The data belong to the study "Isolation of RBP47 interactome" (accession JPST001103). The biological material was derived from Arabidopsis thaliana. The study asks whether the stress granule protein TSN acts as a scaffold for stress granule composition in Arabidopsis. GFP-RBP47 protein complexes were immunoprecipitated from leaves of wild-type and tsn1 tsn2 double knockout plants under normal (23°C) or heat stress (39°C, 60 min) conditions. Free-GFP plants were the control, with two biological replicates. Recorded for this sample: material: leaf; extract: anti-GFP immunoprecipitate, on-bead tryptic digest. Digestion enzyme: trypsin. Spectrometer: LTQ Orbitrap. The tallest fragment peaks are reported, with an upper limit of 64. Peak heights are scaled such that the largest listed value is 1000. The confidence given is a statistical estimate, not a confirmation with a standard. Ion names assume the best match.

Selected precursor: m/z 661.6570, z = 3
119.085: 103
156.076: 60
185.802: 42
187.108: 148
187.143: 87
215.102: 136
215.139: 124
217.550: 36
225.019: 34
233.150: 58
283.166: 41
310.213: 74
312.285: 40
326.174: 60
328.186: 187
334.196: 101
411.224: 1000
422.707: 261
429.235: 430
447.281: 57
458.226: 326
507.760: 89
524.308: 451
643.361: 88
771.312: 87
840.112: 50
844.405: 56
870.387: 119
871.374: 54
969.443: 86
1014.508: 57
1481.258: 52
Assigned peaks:
156.076 → y1
771.312 → y6
870.387 → y7
969.443 → y8
844.405 → b8
422.707 → b8^2+
458.226 → b9^2+
1014.508 → b10
507.760 → b10^2+
Putative peptide: HLGHVNADAVVVDEEELH [0.90]
Modified residues: none; Formula: C85H131N25O30; Monoisotopic mass: 1981.9494 Da; Error: -0.1 ppm; Intensity explained: 25%; Measured neutral mass: 1981.949 Da; Cleavage: one end was not made by the enzyme